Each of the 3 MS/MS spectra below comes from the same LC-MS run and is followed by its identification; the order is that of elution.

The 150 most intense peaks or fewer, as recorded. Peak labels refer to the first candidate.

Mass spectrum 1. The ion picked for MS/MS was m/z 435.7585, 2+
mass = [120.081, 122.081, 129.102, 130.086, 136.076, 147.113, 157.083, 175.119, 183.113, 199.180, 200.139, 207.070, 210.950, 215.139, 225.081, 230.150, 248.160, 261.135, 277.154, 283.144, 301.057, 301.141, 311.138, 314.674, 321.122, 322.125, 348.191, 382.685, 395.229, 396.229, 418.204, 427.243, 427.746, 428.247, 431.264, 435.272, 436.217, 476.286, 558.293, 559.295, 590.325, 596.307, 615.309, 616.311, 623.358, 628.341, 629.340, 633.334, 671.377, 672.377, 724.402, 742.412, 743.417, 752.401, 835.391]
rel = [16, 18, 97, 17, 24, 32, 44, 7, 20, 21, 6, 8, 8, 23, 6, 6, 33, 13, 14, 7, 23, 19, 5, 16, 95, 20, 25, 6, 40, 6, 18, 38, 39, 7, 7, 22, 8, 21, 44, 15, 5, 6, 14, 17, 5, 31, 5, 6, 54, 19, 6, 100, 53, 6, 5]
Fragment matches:
| m/z | ion |
|---|---|
| 147.113 | y1 +K |
| 248.160 | y2 +T |
| 395.229 | y3 +F |
| 558.293 | y4 +Y |
| 671.377 | y5 +I |
| 742.412 | y6 +A |
| 200.139 | b2 +KA |
| 476.286 | b4 +IY |
| 623.358 | b5 +F |
| 724.402 | b6 +T |
| 129.102 | y1-H2O |
| 130.086 | y1-NH3 |
| 230.150 | y2-H2O |
| 183.113 | b2-NH3 |
| 427.243 | precursor-NH3 2+ |
| 277.154 | int. IY |
| 283.144 | int. YF-CO |
| 311.138 | int. YF |
| 348.191 | int. AIY |
| 120.081 | immonium F |
| 136.076 | immonium Y |
| 396.229 | y3 iso1 |
| 427.746 | precursor-NH3 2+ iso1 |
| 428.247 | precursor-NH3 2+ iso2 |
| 559.295 | y4 iso1 |
| 672.377 | y5 iso1 |
| 743.417 | y6 iso1 |
Candidate: KAIYFTK
Assignment confidence: almost certain, 99%
Runners-up: -
Modified residues: none | Theoretical neutral mass: 869.5011 Da | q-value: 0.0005 | Protein's organism: Spironucleus salmonicida | Neutral mass: 869.502 Da

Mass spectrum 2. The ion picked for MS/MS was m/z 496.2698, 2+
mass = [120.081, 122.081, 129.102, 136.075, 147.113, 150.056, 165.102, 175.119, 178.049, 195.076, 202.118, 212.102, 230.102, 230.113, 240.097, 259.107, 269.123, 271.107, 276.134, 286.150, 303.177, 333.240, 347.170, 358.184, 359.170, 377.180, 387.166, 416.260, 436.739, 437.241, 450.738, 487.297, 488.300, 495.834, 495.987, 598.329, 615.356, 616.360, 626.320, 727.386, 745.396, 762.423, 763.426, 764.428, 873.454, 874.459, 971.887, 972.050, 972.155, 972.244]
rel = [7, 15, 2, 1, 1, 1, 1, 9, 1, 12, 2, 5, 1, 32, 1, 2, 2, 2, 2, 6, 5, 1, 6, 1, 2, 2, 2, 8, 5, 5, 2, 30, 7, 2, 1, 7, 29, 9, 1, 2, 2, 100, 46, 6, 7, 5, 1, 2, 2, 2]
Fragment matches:
| m/z | ion |
|---|---|
| 175.119 | y1 +R |
| 303.177 | y2 +Q |
| 416.260 | y3 +L |
| 487.297 | y4 +A |
| 615.356 | y5 +Q |
| 762.423 | y6 +F |
| 230.113 | b2 +TQ |
| 377.180 | b3 +F |
| 286.150 | y2-NH3 |
| 598.329 | y5-NH3 |
| 745.396 | y6-NH3 |
| 873.454 | y7-NH3 |
| 212.102 | b2-H2O |
| 359.170 | b3-H2O |
| 202.118 | a2 |
| 276.134 | int. QF |
| 347.170 | int. FQA |
| 120.081 | immonium F |
| 488.300 | y4 iso1 |
| 616.360 | y5 iso1 |
| 763.426 | y6 iso1 |
| 764.428 | y6 iso2 |
| 874.459 | y7-NH3 iso1 |
Candidate: TQFQALQR
Assignment confidence: almost certain, 99%
Runners-up: -
Modified residues: none | Theoretical neutral mass: 990.5247 Da | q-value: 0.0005 | Protein's organism: Spironucleus salmonicida | Neutral mass: 990.525 Da

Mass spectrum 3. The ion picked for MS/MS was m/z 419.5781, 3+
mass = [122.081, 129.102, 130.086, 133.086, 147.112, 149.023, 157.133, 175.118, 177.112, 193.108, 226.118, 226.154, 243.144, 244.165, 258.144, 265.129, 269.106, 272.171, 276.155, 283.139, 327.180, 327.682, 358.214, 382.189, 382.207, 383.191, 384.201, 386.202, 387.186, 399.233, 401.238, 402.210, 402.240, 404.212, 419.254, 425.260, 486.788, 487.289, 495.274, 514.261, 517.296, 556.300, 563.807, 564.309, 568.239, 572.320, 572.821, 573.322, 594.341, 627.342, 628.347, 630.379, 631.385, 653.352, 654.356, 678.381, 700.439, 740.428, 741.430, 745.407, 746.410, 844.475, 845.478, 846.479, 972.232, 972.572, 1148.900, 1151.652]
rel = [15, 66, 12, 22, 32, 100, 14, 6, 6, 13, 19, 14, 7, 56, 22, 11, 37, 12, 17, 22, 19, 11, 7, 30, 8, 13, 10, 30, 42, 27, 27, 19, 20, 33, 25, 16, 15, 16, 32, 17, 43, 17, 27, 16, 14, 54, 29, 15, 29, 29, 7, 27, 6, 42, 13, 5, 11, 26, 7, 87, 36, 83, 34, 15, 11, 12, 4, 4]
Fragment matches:
| m/z | ion |
|---|---|
| 147.112 | y1 +K |
| 276.155 | y2 +E |
| 404.212 | y3 +Q |
| 517.296 | y4 +I |
| 630.379 | y5 +L |
| 745.407 | y6 +D |
| 844.475 | y7 +V |
| 486.788 | y8 2+ +K |
| 572.320 | y10 2+ +GN |
| 627.342 | b6 |
| 740.428 | b7 +L |
| 129.102 | y1-H2O |
| 130.086 | y1-NH3 |
| 258.144 | y2-H2O |
| 386.202 | y3-H2O |
| 387.186 | y3-NH3 |
| 563.807 | y10-NH3 2+ |
| 243.144 | int. NK |
| 399.233 | int. GNKV |
| 487.289 | y8 2+ iso1 |
| 564.309 | y10-NH3 2+ iso1 |
| 572.821 | y10 2+ iso1 |
| 573.322 | y10 2+ iso2 |
| 628.347 | b6 iso1 |
| 631.385 | y5 iso1 |
| 741.430 | b7 iso1 |
| 746.410 | y6 iso1 |
| 845.478 | y7 iso1 |
| 846.479 | y7 iso2 |
Candidate: LGNKVDLIQEK
Assignment confidence: almost certain, 99%
Runners-up: -
Modified residues: none | Theoretical neutral mass: 1255.7136 Da | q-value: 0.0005 | Protein's organism: Spironucleus salmonicida | Neutral mass: 1255.712 Da

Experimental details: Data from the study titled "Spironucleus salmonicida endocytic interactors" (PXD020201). Sample source (organism): Spironucleus salmonicida. The study looks at the endocytic system of Giardia lamblia and related metamonads, including clathrin heavy chain (CHC) and light chain across lineages. For Spironucleus salmonicida, HA-tagged CHC interactors were identified by native (non-cross-linked) co-immunoprecipitation, with co-IPs from non-transgenic wild-type parasites as controls. The sample: extract: native anti-HA co-immunoprecipitation eluate. For digestion, trypsin was used. Instrument used: Orbitrap Fusion Lumos.